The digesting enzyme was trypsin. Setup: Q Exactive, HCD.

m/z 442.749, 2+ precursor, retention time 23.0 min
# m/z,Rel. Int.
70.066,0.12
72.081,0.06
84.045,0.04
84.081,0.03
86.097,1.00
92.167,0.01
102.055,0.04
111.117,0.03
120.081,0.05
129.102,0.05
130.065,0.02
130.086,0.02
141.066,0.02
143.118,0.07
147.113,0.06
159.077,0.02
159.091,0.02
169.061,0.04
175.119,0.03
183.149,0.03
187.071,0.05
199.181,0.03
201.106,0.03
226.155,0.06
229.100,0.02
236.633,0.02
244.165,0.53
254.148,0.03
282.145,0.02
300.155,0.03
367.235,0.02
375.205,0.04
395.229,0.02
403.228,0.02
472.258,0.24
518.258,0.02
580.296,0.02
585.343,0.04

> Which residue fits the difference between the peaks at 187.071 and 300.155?
The interval measures 113.084 and matches leucine or isoleucine (L/I), residue mass 113.084.

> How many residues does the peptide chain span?
The peptide has 8 residues.

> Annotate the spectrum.
immonium P = 70.07; immonium E-H2O = 84.05; immonium K-NH3 = 84.08; immonium L/I = 86.10; a1 = 102.06; y1-H2O = 129.10; y1-NH3 = 130.09; y1 = 147.11; a2 = 159.08; b2-H2O = 169.06; b2 = 187.07; PM-CO internal = 201.11; y2-H2O = 226.16; PM internal = 229.10; y4^2 = 236.63; y2 = 244.17; b3-H2O = 282.15; b3 = 300.16; y3 = 375.21; b4-H2O = 395.23; y4 = 472.26; y5 = 585.34

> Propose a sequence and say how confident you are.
{"EGLLPMPK": "almost certain, 99%"}

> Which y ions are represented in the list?
y1, y2, y3, y4 and y5.

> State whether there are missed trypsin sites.
Count: 0.